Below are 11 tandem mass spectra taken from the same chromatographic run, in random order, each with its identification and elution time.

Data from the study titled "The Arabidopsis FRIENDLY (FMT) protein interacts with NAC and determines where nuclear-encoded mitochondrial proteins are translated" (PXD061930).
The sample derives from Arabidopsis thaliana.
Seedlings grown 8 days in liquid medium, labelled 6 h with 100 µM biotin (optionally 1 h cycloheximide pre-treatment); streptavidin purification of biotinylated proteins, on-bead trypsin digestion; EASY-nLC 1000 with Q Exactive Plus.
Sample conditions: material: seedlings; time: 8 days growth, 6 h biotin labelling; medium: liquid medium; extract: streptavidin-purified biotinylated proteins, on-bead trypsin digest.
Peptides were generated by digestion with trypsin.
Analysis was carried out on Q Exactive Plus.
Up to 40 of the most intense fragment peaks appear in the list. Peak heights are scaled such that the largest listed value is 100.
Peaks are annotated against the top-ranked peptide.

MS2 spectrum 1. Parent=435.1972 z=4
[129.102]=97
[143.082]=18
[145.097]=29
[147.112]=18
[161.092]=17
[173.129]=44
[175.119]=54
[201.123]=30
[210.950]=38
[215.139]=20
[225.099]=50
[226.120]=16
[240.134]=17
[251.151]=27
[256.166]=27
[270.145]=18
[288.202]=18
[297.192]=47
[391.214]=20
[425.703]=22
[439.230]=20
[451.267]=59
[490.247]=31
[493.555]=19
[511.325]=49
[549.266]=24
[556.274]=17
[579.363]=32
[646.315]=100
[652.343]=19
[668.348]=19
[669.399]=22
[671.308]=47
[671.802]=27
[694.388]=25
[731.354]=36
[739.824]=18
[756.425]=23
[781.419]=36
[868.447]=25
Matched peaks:
* 175.12 = y1 +R
* 288.20 = y2 +I
* 451.27 = y3 +Y
* 579.36 = y4 +K
* 694.39 = y5 +D
* 781.42 = y6 +S
* 391.21 = y6^2
* 868.45 = y7 +S
* 556.27 = y9^2 +DQ
* 671.31 = y11^2 +DD
* 739.82 = y12^2 +H
* 493.56 = y12^3
* 490.25 = y8-NH3^2
* 145.10 = a2
Candidate: ATSHDDDQSSDKYIR [0.99]
Retention time: 36.0 min

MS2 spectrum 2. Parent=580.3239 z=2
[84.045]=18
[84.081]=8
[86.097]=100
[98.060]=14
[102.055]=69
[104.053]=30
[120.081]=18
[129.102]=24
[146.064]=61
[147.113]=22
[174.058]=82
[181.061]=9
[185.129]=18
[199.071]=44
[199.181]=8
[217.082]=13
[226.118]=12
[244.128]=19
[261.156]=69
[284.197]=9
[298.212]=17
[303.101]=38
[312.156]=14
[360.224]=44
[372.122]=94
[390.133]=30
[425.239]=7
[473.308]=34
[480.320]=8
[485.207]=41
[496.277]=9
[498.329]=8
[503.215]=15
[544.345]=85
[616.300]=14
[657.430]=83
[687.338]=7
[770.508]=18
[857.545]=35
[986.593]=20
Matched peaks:
* 147.11 = y1 +K
* 261.16 = y2 +N
* 360.22 = y3 +V
* 473.31 = y4 +L
* 544.35 = y5 +A
* 657.43 = y6 +I
* 770.51 = y7 +L
* 857.55 = y8 +S
* 986.59 = y9 +E
* 174.06 = b1 +(ac)-M
* 303.10 = b2 +E
* 390.13 = b3 +S
* 503.22 = b4 +L
* 616.30 = b5 +I
* 687.34 = b6 +A
* 129.10 = y1-H2O
* 244.13 = y2-NH3
* 372.12 = b3-H2O
* 485.21 = b4-H2O
* 146.06 = a1
* 185.13 = internal-IA
* 199.07 = internal-ES-H2O
* 217.08 = internal-ES
* 284.20 = internal-ALV
* 298.21 = internal-LIA
* 84.05 = Imm-E-H2O
* 84.08 = Imm-K-NH3
* 86.10 = Imm-L/I
* 102.06 = Imm-E
* 104.05 = Imm-M
Candidate: (ac)-MESLIALVNK [0.99]
Retention time: 140.1 min

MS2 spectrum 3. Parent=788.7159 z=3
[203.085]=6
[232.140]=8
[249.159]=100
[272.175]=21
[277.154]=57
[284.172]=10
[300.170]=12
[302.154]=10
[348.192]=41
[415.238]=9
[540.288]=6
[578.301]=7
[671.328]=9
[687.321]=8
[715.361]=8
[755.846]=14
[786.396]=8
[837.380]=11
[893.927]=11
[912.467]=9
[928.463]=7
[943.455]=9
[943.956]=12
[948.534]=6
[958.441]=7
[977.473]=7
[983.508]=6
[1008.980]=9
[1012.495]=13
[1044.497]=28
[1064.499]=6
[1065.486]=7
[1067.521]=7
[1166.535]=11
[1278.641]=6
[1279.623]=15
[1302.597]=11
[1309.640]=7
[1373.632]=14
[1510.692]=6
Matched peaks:
* 284.17 = y2 +HK
* 540.29 = y4 +QQ
* 671.33 = y5 +M
* 912.47 = y8 +GAI
* 983.51 = y9 +A
* 1302.60 = y12 +GDM(ox)
* 1373.63 = y13 +A
* 687.32 = y13^2
* 1510.69 = y14 +H
* 755.85 = y14^2
* 837.38 = y15^2 +Y
* 893.93 = y16^2 +L
* 943.46 = y17^2 +V
* 1008.98 = y18^2 +M
* 1044.50 = y19^2 +A
* 277.15 = b2 +YL
* 348.19 = b3 +A
* 578.30 = b5 +MV
* 1309.64 = y13-CH4SO
* 1012.50 = y19-CH4SO^2
* 249.16 = a2
* 203.09 = internal-AM
* 302.15 = internal-AMV
* 415.24 = internal-LAMV
* 943.96 = y17^2 M+1
Candidate: YLAMVLYHAGDM(ox)AGAIMQQHK [0.99]
Retention time: 118.6 min

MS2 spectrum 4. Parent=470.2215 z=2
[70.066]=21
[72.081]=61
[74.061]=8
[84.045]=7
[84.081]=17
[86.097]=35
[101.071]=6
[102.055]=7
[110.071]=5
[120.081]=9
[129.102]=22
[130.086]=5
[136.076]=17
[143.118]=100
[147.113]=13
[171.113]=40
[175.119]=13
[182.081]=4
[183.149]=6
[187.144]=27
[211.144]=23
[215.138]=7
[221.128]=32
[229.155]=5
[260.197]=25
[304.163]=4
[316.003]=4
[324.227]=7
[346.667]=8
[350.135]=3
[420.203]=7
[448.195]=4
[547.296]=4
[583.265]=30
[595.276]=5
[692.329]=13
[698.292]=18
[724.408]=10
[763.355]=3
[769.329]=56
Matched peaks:
* 175.12 = y1 +R
* 420.20 = y3 +MN
* 583.27 = y4 +Y
* 698.29 = y5 +D
* 769.33 = y6 +A
* 171.11 = b2 +AV
* 143.12 = a2
* 350.14 = internal-ADY
* 72.08 = Imm-V
* 136.08 = Imm-Y
Candidate: AVADYMNR [0.99]
Retention time: 54.4 min

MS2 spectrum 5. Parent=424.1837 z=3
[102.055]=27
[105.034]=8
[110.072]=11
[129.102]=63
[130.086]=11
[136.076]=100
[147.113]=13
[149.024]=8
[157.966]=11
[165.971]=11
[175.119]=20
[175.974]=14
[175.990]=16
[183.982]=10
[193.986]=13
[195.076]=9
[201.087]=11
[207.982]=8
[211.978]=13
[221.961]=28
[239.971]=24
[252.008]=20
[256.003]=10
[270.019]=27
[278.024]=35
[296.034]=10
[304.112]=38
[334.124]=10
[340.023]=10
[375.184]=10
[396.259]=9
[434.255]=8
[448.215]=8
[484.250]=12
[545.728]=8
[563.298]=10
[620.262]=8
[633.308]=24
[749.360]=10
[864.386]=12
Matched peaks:
* 175.12 = y1 +R
* 434.26 = y3 +MK
* 563.30 = y4 +E
* 749.36 = y6 +GE
* 375.18 = y6^2
* 864.39 = y7 +D
* 545.73 = y9-NH3^2
* 102.06 = Imm-E
* 136.08 = Imm-Y
Candidate: YNEDGEEMKR [0.99]
Retention time: 31.9 min

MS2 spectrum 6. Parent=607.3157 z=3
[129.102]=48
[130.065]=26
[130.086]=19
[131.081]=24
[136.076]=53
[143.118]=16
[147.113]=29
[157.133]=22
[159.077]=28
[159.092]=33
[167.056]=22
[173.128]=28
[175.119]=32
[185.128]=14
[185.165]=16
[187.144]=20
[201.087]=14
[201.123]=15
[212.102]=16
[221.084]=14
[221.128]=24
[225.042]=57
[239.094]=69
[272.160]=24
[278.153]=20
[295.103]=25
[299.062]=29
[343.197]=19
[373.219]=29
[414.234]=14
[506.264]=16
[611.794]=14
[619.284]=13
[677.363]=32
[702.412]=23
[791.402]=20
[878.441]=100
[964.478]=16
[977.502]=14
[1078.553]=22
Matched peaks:
* 147.11 = y1 +K
* 278.15 = y2 +M
* 677.36 = y7
* 791.40 = y8 +N
* 878.44 = y9 +S
* 977.50 = y10 +V
* 1078.55 = y11 +T
* 159.08 = b2 +SA
* 272.16 = b3 +I
* 343.20 = b4 +A
* 414.23 = b5 +A
* 129.10 = y1-H2O
* 130.09 = y1-NH3
* 131.08 = a2
Candidate: SAIAAAEQTVSNAGSAIMK [0.90]
Retention time: 121.7 min

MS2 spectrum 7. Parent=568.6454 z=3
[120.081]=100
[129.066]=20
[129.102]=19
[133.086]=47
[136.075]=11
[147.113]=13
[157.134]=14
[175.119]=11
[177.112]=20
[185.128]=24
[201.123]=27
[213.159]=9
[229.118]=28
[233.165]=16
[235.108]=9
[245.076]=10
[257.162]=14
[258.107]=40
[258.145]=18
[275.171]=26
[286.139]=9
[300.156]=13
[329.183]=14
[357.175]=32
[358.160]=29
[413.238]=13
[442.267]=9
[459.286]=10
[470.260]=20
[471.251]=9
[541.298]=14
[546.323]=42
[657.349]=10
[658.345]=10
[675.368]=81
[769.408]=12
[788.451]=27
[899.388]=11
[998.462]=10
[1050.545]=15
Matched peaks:
* 147.11 = y1 +K
* 275.17 = y2 +Q
* 459.29 = y4 +AI
* 546.32 = y5 +S
* 675.37 = y6 +E
* 788.45 = y7 +I
* 1050.55 = y9 +DF
* 129.07 = b2 +AG
* 258.11 = b3 +E
* 357.18 = b4 +V
* 470.26 = b5 +I
* 541.30 = b6 +A
* 769.41 = b8 +LD
* 129.10 = y1-H2O
* 257.16 = y2-H2O
* 258.15 = y2-NH3
* 442.27 = y4-NH3
* 657.35 = y6-H2O
* 658.35 = y6-NH3
* 329.18 = y6-H2O^2
* 157.13 = internal-IA-CO
* 185.13 = internal-IA
* 201.12 = internal-EV-CO
* 213.16 = internal-VI
* 229.12 = internal-EV
* 286.14 = internal-GEV
* 300.16 = internal-ALD
* 413.24 = internal-EVIA
* 120.08 = Imm-F
Candidate: AGEVIALDFIESAIQK [0.99]
Retention time: 137.9 min

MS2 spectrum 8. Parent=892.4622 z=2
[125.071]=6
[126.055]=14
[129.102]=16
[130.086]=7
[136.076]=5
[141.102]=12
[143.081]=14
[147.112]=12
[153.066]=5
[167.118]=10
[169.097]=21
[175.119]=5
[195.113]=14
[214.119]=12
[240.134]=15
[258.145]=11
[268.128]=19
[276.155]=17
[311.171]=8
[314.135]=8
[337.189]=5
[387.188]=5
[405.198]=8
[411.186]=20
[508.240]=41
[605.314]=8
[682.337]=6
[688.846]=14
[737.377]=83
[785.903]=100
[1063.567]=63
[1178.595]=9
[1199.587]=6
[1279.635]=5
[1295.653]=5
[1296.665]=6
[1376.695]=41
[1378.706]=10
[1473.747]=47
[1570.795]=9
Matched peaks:
* 147.11 = y1 +K
* 276.16 = y2 +E
* 405.20 = y3 +E
* 605.31 = y5 +TV
* 1063.57 = y9
* 1178.60 = y10 +D
* 1279.64 = y11 +T
* 1376.70 = y12 +P
* 688.85 = y12^2
* 1473.75 = y13 +P
* 737.38 = y13^2
* 1570.80 = y14 +P
* 785.90 = y14^2
* 143.08 = b2 +AA
* 214.12 = b3 +A
* 311.17 = b4 +P
* 129.10 = y1-H2O
* 130.09 = y1-NH3
* 258.15 = y2-H2O
* 387.19 = y3-H2O
* 125.07 = b2-H2O
* 141.10 = internal-AP-CO
* 167.12 = internal-PP-CO
* 169.10 = internal-AP
* 195.11 = internal-PP
* 240.13 = internal-AAP
* 314.14 = internal-PTD
* 337.19 = internal-AAPP
* 411.19 = internal-PPTD
* 508.24 = internal-PPPTD
Candidate: AAAPPPTDPFTLTVEEK [0.99]
Retention time: 108.2 min

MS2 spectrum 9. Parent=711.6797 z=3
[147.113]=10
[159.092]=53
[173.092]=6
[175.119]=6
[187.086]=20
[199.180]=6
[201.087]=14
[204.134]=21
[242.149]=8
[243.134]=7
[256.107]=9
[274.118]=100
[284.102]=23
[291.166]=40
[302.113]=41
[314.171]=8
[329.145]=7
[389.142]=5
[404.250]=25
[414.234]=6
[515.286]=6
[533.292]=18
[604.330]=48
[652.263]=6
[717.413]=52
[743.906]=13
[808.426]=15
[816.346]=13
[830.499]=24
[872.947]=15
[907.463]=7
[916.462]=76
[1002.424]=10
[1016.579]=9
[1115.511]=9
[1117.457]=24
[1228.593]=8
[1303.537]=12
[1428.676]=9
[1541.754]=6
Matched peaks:
* 147.11 = y1 +K
* 204.13 = y2 +G
* 291.17 = y3 +S
* 404.25 = y4 +L
* 533.29 = y5 +E
* 604.33 = y6 +A
* 717.41 = y7 +L
* 830.50 = y8 +L
* 1016.58 = y9 +W
* 743.91 = y13^2
* 808.43 = y14^2 +E
* 872.95 = y15^2 +E
* 916.46 = y16^2 +S
* 302.11 = b2 +DW
* 389.14 = b3 +S
* 1117.46 = b9
* 1303.54 = b10 +W
* 515.29 = y5-H2O
* 907.46 = y16-H2O^2
* 284.10 = b2-H2O
* 274.12 = a2
* 173.09 = internal-AE-CO
* 201.09 = internal-AE
* 243.13 = internal-EL
* 314.17 = internal-LAE
* 159.09 = Imm-W
Candidate: DWSEEGRQEWLLAELSGK [0.99]
Retention time: 133.0 min

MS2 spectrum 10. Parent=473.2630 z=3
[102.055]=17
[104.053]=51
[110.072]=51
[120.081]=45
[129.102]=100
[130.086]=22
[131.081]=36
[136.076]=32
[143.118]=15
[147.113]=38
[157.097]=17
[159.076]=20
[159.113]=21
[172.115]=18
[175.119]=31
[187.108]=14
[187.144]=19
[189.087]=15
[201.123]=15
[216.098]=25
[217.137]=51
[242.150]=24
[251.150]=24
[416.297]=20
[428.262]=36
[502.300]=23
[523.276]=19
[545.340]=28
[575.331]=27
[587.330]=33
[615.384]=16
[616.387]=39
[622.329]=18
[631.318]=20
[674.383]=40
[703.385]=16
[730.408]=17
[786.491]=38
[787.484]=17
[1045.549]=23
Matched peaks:
* 147.11 = y1 +K
* 416.30 = y3 +LR
* 545.34 = y4 +E
* 674.38 = y5 +E
* 1045.55 = y8 +EEI
* 523.28 = y8^2
* 587.33 = y9^2 +K
* 631.32 = b5
* 129.10 = y1-H2O
* 130.09 = y1-NH3
* 217.14 = a2
* 102.06 = Imm-E
* 104.05 = Imm-M
Candidate: MLKEEIEELRK [0.99]
Retention time: 83.1 min

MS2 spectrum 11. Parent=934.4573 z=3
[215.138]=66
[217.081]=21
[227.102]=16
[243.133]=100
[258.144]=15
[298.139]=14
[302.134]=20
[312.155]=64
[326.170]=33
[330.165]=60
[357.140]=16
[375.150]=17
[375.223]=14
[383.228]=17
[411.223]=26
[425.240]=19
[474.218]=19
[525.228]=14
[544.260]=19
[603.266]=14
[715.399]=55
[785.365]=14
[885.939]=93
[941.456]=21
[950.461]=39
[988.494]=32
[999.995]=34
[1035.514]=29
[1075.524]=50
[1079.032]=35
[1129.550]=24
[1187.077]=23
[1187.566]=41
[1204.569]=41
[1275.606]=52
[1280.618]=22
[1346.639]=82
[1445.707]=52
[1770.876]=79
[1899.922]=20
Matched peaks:
* 375.22 = y3 +VEK
* 715.40 = y6 +PKD
* 988.49 = y9 +GSE
* 1075.52 = y10 +S
* 1204.57 = y11 +E
* 1275.61 = y12 +A
* 1346.64 = y13 +A
* 1445.71 = y14 +V
* 1770.88 = y17 +PEV
* 885.94 = y17^2
* 1899.92 = y18 +E
* 950.46 = y18^2
* 1000.00 = y19^2 +V
* 1035.51 = y20^2 +A
* 1079.03 = y21^2 +S
* 1129.55 = y22^2 +T
* 1187.08 = y23^2 +D
* 243.13 = b2 +LE
* 330.17 = b3 +S
* 544.26 = b5 +VD
* 258.14 = y2-H2O
* 941.46 = y18-H2O^2
* 312.16 = b3-H2O
* 411.22 = b4-H2O
* 785.37 = b8-H2O
* 215.14 = a2
* 217.08 = internal-ES
* 227.10 = internal-EP
* 302.13 = internal-SVD
* 326.17 = internal-VEP
* 375.15 = internal-DTSA
* 425.24 = internal-PEVV
Candidate: LESVDTSAVEPEVVAAESGSEPKDVEK [0.99]
Retention time: 102.3 min